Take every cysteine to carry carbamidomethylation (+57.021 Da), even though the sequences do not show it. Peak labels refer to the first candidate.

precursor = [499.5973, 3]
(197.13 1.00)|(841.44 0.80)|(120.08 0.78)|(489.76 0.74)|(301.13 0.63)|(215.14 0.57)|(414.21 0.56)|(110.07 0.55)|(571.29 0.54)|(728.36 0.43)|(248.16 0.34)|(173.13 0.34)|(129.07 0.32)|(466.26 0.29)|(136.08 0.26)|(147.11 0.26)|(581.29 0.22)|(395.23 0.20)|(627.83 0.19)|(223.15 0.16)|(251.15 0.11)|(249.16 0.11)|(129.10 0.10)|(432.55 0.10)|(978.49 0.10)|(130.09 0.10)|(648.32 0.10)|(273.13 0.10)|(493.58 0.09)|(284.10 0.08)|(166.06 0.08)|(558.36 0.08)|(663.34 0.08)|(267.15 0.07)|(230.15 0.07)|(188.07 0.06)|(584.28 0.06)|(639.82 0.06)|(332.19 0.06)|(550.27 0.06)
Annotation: 841.44: y7, 120.08: imm(F), 489.76: y8 2+, 301.13: internal YH, 215.14: a2, 414.21: internal IYH, 110.07: imm(H), 571.29: y9 2+, 728.36: y6, 248.16: y2, 466.26: y4, 136.08: imm(Y), 147.11: y1, 581.29: y5, 395.23: y3, 627.83: y10 2+, 223.15: internal HL-CO, 251.15: internal HL, 129.10: y1-H2O, 978.49: y8, 130.09: y1-NH3, 273.13: internal YH-CO, 493.58: prec-H2O 3+, 230.15: y2-H2O
Match: EIIYHLFDAFTK [99%]
Chemical formula: C73H105N15O19
Explained intensity: 76%
From protein: Eukaryotic translation initiation factor 5B (EIF5B, O60841)
Position in protein: 1060-1071
Neutral mass: 1495.770 Da
Residues whose order the peaks leave open: E1-I2

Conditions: This one is from Homo sapiens. Recorded for this sample: run type: fraction series; strain: Hep3B; material: cells; health: hepatocellular carcinoma; method: Q Exactive, data-dependent LC-MS/MS; fraction: fraction 19. Fragmentation technique: HCD.